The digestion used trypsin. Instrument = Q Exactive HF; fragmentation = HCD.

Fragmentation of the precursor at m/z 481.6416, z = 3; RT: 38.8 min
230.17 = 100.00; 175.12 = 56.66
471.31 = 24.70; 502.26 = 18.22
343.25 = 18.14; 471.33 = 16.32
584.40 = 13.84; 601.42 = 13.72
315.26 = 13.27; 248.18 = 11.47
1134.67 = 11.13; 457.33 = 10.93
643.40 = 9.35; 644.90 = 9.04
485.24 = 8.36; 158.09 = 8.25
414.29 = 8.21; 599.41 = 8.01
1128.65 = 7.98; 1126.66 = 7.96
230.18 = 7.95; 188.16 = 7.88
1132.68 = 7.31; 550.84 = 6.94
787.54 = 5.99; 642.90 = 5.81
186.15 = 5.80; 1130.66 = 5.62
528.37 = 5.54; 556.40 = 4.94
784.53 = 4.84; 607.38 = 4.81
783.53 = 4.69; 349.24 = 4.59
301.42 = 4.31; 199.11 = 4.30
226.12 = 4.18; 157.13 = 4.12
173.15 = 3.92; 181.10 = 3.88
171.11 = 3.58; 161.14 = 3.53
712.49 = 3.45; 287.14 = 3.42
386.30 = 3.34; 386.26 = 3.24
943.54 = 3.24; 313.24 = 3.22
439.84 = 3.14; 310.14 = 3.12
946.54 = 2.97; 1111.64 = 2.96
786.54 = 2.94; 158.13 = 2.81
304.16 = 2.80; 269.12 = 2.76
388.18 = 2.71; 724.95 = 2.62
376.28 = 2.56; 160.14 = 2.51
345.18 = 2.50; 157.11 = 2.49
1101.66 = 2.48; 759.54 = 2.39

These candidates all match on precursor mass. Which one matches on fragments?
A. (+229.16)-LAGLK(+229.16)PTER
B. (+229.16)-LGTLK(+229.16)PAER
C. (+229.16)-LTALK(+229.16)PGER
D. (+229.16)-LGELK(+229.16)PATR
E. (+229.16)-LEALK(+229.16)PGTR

The answer is A. Count of matched b and y ions: 9 for A, 4 for B, 5 for C, 3 for D and 3 for E.

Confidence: 99%
Interpreted peaks: 230.17 = tag ion, 175.12 = y1+, 471.31 = b3+, 502.26 = y4+, 343.25 = b1+, 471.33 = b5++, 584.40 = b4+, 315.26 = a1+, 485.24 = y4-NH3+, 158.09 = y1-NH3+, 414.29 = b2+, 599.41 = int AGLK(+229.16), 550.84 = y8++, 528.37 = int GLK(+229.16), 556.40 = a4+, 287.14 = y2-NH3+, 386.30 = a2+, 304.16 = y2+, 388.18 = y3-NH3+, 157.11 = y1-H2O+